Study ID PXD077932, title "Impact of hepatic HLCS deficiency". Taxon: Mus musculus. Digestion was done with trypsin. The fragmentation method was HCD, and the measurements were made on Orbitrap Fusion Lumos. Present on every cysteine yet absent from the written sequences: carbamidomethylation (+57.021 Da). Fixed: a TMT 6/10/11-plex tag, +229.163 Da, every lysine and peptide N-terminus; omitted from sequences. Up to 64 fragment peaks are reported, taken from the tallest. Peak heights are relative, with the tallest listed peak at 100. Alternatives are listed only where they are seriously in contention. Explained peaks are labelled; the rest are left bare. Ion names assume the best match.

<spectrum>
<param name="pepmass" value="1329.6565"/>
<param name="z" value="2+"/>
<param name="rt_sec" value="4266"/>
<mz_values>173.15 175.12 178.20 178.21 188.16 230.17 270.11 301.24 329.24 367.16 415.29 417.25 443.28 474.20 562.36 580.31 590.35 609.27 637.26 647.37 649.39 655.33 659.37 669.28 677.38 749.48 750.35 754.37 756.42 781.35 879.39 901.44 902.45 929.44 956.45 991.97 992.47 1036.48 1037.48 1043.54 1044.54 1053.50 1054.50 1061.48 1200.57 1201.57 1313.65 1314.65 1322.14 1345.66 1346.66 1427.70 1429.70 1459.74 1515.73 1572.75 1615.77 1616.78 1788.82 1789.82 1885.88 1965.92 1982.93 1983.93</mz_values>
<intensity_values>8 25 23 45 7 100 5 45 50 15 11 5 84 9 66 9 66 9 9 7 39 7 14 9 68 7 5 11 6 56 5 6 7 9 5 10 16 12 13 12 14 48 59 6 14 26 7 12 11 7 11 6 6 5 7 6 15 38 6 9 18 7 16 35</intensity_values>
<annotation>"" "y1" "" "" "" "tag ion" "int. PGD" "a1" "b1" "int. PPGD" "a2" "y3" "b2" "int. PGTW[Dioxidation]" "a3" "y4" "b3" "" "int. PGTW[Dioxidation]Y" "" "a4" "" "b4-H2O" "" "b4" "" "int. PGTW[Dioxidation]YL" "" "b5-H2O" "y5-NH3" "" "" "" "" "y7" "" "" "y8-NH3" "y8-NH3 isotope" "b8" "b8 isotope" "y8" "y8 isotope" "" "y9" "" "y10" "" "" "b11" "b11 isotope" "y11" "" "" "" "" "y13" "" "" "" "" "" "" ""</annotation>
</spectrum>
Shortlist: {"VNFSPPGDTSNLFPGTW[Dioxidation]YLER": "85%"}
PTMs: dioxidation on W17
Calculated monoisotopic mass: 2657.2965 Da
Share of listed intensity explained: 70%
Source protein: Hydroxymethylglutaryl-CoA synthase, mitochondrial (Hmgcs2, P54869)
Location: 474-494
Protein's organism: Mus musculus